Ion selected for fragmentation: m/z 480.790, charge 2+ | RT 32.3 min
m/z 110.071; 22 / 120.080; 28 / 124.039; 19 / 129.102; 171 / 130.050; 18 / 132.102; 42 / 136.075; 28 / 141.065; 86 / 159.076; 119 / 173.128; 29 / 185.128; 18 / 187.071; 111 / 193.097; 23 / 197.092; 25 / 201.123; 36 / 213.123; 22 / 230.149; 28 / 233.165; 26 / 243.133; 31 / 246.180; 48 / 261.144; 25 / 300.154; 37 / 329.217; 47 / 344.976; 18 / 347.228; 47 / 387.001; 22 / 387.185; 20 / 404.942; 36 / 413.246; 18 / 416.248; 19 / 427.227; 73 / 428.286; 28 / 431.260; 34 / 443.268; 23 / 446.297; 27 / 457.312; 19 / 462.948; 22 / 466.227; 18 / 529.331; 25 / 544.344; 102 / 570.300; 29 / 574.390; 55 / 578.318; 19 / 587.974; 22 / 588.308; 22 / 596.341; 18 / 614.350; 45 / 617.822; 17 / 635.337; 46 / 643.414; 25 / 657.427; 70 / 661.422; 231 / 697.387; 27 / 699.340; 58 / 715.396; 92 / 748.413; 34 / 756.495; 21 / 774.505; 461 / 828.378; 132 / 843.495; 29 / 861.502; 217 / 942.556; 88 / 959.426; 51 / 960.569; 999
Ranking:
  GELSKVTKV (99%)
Calculated mass: 959.5651 Da; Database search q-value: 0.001; Protein: NADH dehydrogenase [ubiquinone] 1 alpha subcomplex subunit 8 (NDUFA8, P51970); Location: 123-131; Taxon: Homo sapiens
Peak identities:
960.57  parent
774.51  y7
661.42  y6
159.08  a2
187.07  b2
715.40  b7
574.39  y5
246.18  y2
329.22  y3-H2O
347.23  y3
614.35  b6
300.15  b3
843.50  b8
428.29  y4-H2O
446.30  y4
697.39  b7-H2O
643.41  y6-H2O
443.27  y8-H2O²⁺
756.50  y7-H2O
387.19  b4
457.31  int(KVTK)
416.25  int(SKVT)
596.34  b6-H2O
413.25  b8-H2O²⁺

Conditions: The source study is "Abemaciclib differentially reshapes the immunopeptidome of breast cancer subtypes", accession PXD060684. Sample source (organism): Homo sapiens. Recorded for this sample: strain: CAMA-1; material: cell line; health: breast adenocarcinoma (HR+); treatment: abemaciclib. Protease: none. Data were collected on LTQ FT.